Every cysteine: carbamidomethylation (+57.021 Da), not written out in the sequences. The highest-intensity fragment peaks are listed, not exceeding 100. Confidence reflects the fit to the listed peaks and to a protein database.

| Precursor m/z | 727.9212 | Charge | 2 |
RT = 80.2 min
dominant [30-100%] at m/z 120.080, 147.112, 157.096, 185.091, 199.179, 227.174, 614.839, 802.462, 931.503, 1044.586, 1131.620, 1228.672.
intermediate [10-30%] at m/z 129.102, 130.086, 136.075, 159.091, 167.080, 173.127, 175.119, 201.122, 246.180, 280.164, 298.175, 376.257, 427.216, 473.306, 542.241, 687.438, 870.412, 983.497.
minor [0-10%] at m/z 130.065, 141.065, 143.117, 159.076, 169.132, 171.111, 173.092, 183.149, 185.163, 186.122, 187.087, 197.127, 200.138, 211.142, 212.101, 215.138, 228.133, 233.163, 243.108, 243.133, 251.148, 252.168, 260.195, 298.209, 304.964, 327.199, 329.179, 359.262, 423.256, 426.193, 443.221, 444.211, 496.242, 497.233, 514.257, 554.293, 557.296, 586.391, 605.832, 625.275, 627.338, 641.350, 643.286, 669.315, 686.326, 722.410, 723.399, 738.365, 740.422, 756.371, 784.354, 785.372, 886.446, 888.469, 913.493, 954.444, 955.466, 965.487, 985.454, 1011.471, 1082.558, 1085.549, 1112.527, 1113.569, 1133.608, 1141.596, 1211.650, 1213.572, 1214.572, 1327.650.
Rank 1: ILPSLEDTLNLVK
Probability correct: 99%
Other contenders: none close
PTMs: none; Chemical formula: C66H115N15O21; Error: -7.8 ppm; Cleavages seen: 11 of 12; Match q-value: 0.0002; Source protein: tRNA-dihydrouridine(20) synthase [NAD(P)+]-like (Dus2, Q9D7B1); Protein positions: 158-170; Organism: Mus musculus
Fragment assignments: 129.10 [y1-H2O+] | 130.09 [y1-NH3+] | 147.11 [y1+] | 157.10 [internal-PS-CO] | 167.08 [internal-PS-H2O] | 173.13 [internal-SL-CO] | 183.15 [internal-LP-CO] | 185.09 [internal-PS] | 197.13 [internal-TL-H2O] | 199.18 [a2+] | 200.14 [internal-LN-CO] | 201.12 [internal-SL] | 211.14 [internal-LP] | 215.14 [internal-TL] | 227.17 [b2+] | 228.13 [internal-LN] | 243.13 [internal-LE] | 246.18 [y2+] | 280.16 [internal-LPS-H2O] | 298.18 [internal-LPS] | 327.20 [internal-NLV] | 329.18 [internal-TLN] | 359.26 [y3+] | 427.22 [internal-PSLE] | 473.31 [y4+] | 542.24 [internal-PSLED] | 586.39 [y5+] | 605.83 [y11-H2O++] | 614.84 [y11++] | 643.29 [internal-PSLEDT] | 687.44 [y6+] | 802.46 [y7+] | 913.49 [y8-H2O+] | 931.50 [y8+] | 1044.59 [y9+] | 1131.62 [y10+] | 1211.65 [y11-NH3+] | 1228.67 [y11+]
Probable co-eluting peptide: ILATGANVILTTGGIDDMYLK/3 at m/z 727.06, with 260.20 [y2+] | 298.21 [b3+] | 423.26 [y3+] | 740.42 [b8+] | 784.35 [y6+] | 1011.47 [y9+] | 1112.53 [y10+] | 1213.57 [y11+]

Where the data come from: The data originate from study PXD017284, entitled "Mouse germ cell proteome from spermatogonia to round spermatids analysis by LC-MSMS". Sampled organism(s): Mus musculus. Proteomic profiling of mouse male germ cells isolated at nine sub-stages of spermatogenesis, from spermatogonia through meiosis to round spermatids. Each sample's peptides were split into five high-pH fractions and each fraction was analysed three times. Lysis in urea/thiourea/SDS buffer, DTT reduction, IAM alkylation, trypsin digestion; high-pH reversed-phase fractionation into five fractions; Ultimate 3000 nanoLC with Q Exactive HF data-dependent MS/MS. Recorded for this sample: material: male germ cells; fraction: fraction 4. For digestion, trypsin was used. Fragmentation: HCD; instrument: Q Exactive HF.